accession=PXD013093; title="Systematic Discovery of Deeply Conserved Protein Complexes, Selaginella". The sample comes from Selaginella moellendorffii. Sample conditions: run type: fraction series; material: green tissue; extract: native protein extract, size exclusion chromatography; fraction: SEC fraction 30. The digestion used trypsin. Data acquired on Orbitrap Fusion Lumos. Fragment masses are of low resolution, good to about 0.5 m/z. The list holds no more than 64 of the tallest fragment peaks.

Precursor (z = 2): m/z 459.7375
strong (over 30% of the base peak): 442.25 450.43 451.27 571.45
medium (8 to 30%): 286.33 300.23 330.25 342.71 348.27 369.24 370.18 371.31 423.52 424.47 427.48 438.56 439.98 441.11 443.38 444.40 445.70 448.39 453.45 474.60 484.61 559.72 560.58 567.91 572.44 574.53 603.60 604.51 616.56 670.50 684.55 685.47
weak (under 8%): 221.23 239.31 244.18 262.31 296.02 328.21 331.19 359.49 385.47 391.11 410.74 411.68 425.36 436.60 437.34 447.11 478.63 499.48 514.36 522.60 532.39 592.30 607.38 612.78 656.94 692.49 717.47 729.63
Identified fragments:
262.31  y(2)
286.33  y(5)++
348.27  b(3)
359.49  y(3)-H2O
427.48  b(4)-H2O
450.43  precursor-H2O++
474.60  y(4)
571.45  y(5)
572.44  y(5) isotope
684.55  y(6)
Rank 1: FSIPPDSR, 0.95
PTMs: none
Chemical formula: C41H63N11O13
Explained intensity: 31%
Bond coverage: 4 of 7
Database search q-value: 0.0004
Source protein: Probable voltage-gated potassium channel subunit beta (SELMODRAFT_231617, D8RAQ6)
Measured neutral mass: 917.460 Da